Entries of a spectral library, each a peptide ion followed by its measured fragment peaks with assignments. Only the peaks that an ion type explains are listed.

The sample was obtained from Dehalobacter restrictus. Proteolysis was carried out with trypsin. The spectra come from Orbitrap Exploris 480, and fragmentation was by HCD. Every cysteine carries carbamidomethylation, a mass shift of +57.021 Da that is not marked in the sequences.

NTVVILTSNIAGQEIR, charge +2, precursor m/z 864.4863
175.119 ... 25 [y1]
185.165 ... 4 [int(VI-CO)]
188.103 ... 9 [a2]
198.087 ... 17 [b2-H2O]
199.144 ... 5 [int(VV)]
199.181 ... 7 [int(IL-CO)]
213.160 ... 7 [int(VI)]
216.098 ... 43 [b2]
227.176 ... 4 [int(IL)]
287.172 ... 16 [a3]
288.203 ... 13 [y2]
297.156 ... 38 [b3-H2O]
300.192 ... 5 [int(TVV)]
315.166 ... 67 [b3]
396.224 ... 7 [b4-H2O]
397.207 ... 5 [b4-NH3]
414.235 ... 60 [b4]
417.246 ... 8 [y3]
509.309 ... 10 [b5-H2O]
527.319 ... 20 [b5]
602.325 ... 30 [y5]
640.405 ... 4 [b6]
673.362 ... 34 [y6]
786.447 ... 12 [y7]
900.489 ... 22 [y8]
987.521 ... 52 [y9]
1071.545 ... 6 [y10-NH3]
1088.569 ... 100 [y10]
1201.653 ... 87 [y11]
1314.737 ... 71 [y12]
1413.806 ... 40 [y13]
1512.876 ... 5 [y14]
P(correct): 0.99

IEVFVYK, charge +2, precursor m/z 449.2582
120.081 ... 45 [imm. F]
129.102 ... 32 [y1-H2O]
130.086 ... 12 [y1-NH3]
136.076 ... 25 [imm. Y]
147.113 ... 36 [y1]
201.124 ... 9 [int(EV-CO)]
211.108 ... 3 [int(EV-H2O)]
215.139 ... 89 [a2]
219.149 ... 23 [int(VF-CO)]
229.119 ... 21 [int(EV)]
235.144 ... 6 [int(VY-CO)]
243.134 ... 62 [b2]
247.144 ... 57 [int(VF)]
263.139 ... 4 [int(VY)]
292.166 ... 12 [y2-H2O]
293.150 ... 2 [y2-NH3]
310.176 ... 100 [y2]
342.203 ... 6 [b3]
346.212 ... 26 [int(VFV)]
358.176 ... 14 [int(EVF-H2O)]
376.186 ... 42 [int(EVF)]
409.244 ... 38 [y3]
410.209 ... 3 [int(FVY)]
475.255 ... 15 [int(EVFV)]
489.270 ... 2 [b4]
509.275 ... 2 [int(VFVY)]
556.312 ... 37 [y4]
655.380 ... 59 [y5]
766.412 ... 11 [y6-H2O]
784.423 ... 54 [y6]
P(correct): 0.99

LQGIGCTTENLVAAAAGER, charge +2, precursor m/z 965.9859
133.043 ... 4 [imm. C(cam)]
143.118 ... 7 [int(GI-CO)]
171.113 ... 5 [int(GI)]
175.119 ... 16 [y1]
186.087 ... 6 [int(QG)]
214.155 ... 3 [a2]
218.060 ... 4 [int(GC)]
225.124 ... 14 [b2-NH3]
228.134 ... 4 [int(NL)]
242.150 ... 56 [b2]
271.177 ... 3 [a3]
281.161 ... 3 [b3-H2O]
282.145 ... 9 [b3-NH3]
299.172 ... 91 [b3]
356.193 ... 11 [int(QGIG)]
361.183 ... 22 [y3]
384.260 ... 27 [a4]
388.165 ... 3 [int(GIGC)]
412.255 ... 9 [b4]
432.220 ... 29 [y4]
441.282 ... 3 [a5]
469.277 ... 3 [b5]
503.257 ... 39 [y5]
574.294 ... 41 [y6]
629.307 ... 3 [b6]
645.331 ... 88 [y7]
744.399 ... 61 [y8]
857.483 ... 27 [y9]
900.439 ... 9 [y18-H2O 2+]
956.982 ... 4 [p-H2O 2+]
971.526 ... 46 [y10]
1057.461 ... 5 [b10-NH3]
1074.486 ... 3 [b10]
1082.562 ... 4 [y11-H2O]
1100.569 ... 38 [y11]
1184.598 ... 3 [y12-NH3]
1187.569 ... 4 [b11]
1201.617 ... 54 [y12]
1284.657 ... 4 [y13-H2O]
1302.665 ... 56 [y13]
1462.695 ... 26 [y14]
1501.706 ... 4 [y15-H2O]
1502.697 ... 5 [y15-NH3]
1519.716 ... 100 [y15]
1632.799 ... 7 [y16]
1689.822 ... 31 [y17]
P(correct): 0.99